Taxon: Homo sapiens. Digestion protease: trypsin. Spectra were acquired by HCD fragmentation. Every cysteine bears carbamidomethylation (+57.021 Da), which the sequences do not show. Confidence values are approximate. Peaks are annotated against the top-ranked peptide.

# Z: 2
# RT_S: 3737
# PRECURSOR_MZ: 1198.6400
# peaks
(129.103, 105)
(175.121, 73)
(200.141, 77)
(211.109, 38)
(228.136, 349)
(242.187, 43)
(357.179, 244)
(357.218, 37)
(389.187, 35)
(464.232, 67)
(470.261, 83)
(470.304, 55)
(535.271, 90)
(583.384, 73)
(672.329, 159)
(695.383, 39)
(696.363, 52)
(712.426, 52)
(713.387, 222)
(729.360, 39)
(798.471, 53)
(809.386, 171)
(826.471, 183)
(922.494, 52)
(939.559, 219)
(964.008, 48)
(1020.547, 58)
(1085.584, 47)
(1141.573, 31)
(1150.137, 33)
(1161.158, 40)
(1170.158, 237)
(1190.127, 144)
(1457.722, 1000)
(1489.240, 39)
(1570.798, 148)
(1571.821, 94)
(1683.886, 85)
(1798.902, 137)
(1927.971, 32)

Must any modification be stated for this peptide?
No modifications to list.

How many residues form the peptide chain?
It contains 21 residues.

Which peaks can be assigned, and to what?
y13+: 1457.722
b2+: 228.136
b3+: 357.179
b6+: 713.387
b8+: 939.559
b7+: 826.471
y7+: 809.386
y6+: 672.329
y14+: 1570.798
p-NH3++: 1190.127
y16+: 1798.902
y5+: 535.271
y15+: 1683.886
b4+: 470.261
a2+: 200.141
y1+: 175.121
y4+: 464.232
y18++: 1020.547
internal-LKDL: 470.304
a7+: 798.471
b16-H2O++: 922.494
b6-NH3+: 696.363
y17++: 964.008
internal-LK: 242.187
b6-H2O+: 695.383
y13++: 729.360
b2-NH3+: 211.109
internal-LKD: 357.218

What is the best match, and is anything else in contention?
NLELKDLLPYGFAIHHAGMTR [high]